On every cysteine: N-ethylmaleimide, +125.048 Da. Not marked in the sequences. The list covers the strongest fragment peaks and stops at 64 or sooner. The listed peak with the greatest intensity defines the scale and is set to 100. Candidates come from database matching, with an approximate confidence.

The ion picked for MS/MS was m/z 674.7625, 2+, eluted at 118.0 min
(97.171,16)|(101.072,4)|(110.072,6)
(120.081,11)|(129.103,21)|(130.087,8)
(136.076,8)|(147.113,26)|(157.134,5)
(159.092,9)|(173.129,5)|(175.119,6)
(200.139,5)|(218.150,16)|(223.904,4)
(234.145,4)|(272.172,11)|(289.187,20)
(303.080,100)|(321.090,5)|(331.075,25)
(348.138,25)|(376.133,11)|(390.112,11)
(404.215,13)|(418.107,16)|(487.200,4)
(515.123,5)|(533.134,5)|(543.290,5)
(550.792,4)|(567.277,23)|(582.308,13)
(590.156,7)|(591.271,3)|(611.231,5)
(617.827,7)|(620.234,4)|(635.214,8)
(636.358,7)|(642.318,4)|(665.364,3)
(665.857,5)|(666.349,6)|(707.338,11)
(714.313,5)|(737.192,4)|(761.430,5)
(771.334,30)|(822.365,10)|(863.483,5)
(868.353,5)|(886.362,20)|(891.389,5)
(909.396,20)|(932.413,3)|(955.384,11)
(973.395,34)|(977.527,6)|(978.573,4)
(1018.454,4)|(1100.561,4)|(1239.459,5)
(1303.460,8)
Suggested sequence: CFSDGM(+15.99)YDAAK
Reliability: 99%
Also possible: none
Formula: C57H81N13O21S2; Theoretical neutral mass: 1347.5111 Da; Backbone bonds with an ion: 9 of 10; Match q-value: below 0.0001
Ion assignments:
(97.171,16) = none|(101.072,4) = none|(110.072,6) = none
(120.081,11) = immonium F|(129.103,21) = y1-H2O|(130.087,8) = y1-NH3
(136.076,8) = immonium Y|(147.113,26) = y1|(157.134,5) = none
(159.092,9) = none|(173.129,5) = none|(175.119,6) = none
(200.139,5) = y2-H2O|(218.150,16) = y2|(223.904,4) = none
(234.145,4) = none|(272.172,11) = none|(289.187,20) = y3
(303.080,100) = none|(321.090,5) = none|(331.075,25) = none
(348.138,25) = a2|(376.133,11) = b2|(390.112,11) = none
(404.215,13) = y4|(418.107,16) = none|(487.200,4) = y9^2
(515.123,5) = none|(533.134,5) = none|(543.290,5) = none
(550.792,4) = none|(567.277,23) = y5|(582.308,13) = none
(590.156,7) = none|(591.271,3) = none|(611.231,5) = none
(617.827,7) = none|(620.234,4) = none|(635.214,8) = b5
(636.358,7) = none|(642.318,4) = none|(665.364,3) = none
(665.857,5) = none|(666.349,6) = none|(707.338,11) = y7-CH4SO
(714.313,5) = y6|(737.192,4) = none|(761.430,5) = none
(771.334,30) = y7|(822.365,10) = y8-CH4SO|(863.483,5) = none
(868.353,5) = y8-H2O|(886.362,20) = y8|(891.389,5) = none
(909.396,20) = y9-CH4SO|(932.413,3) = none|(955.384,11) = y9-H2O
(973.395,34) = y9|(977.527,6) = none|(978.573,4) = none
(1018.454,4) = none|(1100.561,4) = none|(1239.459,5) = none
(1303.460,8) = none

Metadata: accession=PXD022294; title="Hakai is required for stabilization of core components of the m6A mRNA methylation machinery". Taxon: Drosophila melanogaster. The sample: strain: S2R+; material: cells; genotype: control knockdown (lacZ dsRNA). The proteins were cleaved with trypsin. Mass spectrometer: Q Exactive Plus. Fragmentation method: HCD.